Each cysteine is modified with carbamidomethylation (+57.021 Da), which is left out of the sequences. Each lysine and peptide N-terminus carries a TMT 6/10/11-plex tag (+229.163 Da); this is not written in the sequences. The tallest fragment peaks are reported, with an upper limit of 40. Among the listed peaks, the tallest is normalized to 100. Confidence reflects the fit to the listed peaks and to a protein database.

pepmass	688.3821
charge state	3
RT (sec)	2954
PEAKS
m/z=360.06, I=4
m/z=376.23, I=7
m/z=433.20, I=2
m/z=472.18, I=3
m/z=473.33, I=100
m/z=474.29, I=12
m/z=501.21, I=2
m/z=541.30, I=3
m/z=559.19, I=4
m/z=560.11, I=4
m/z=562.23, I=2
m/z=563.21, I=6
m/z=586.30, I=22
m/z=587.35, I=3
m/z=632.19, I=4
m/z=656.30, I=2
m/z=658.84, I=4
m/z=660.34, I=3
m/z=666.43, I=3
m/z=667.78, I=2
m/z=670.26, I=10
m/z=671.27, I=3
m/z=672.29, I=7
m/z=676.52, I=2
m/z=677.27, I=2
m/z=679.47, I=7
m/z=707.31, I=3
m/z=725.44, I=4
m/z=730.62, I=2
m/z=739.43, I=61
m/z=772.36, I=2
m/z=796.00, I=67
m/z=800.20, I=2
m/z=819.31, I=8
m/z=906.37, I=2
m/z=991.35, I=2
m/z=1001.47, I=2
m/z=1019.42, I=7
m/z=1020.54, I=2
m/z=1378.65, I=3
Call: AEEIFSLDEDVLPK
Match probability: 0.99
Molecular formula: C88[13C]8H153N17[15N]2O30
Theoretical neutral mass: 2062.1240 Da
Precursor mass error: +0.2 ppm
Share of listed intensity explained: 80%
From protein: CUB domain-containing protein 1 (CDCP1, Q9H5V8)
Position in protein: 615-628
Organism: Homo sapiens
Order not fixed by the main ion series: A1-E3, D8-E9
Peak labels:
y1+ 376.23
y2+ 473.33
y2+ M+1 474.29
b7-H2O++ 501.21
b3+ 559.19
y3+ 586.30
y3+ M+1 587.35
b9++ 632.19
b4+ 672.29
b11++ 739.43
b12++ 796.00
b5+ 819.31
b6+ 906.37
b7+ 1019.42
b7+ M+1 1020.54
b10+ 1378.65

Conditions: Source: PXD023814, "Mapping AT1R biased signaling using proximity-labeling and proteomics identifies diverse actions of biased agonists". Sample from Homo sapiens. The sample: material: cells (streptavidin-enriched proximity-labeled proteins); genotype: doxycycline-inducible AT1R-APEX overexpression; extract: biotin-streptavidin enrichment; method: TMT multiplexed labeling, Orbitrap. Cleaved with trypsin. The experiment used CID for fragmentation. Fragment m/z values are accurate only to about 0.5.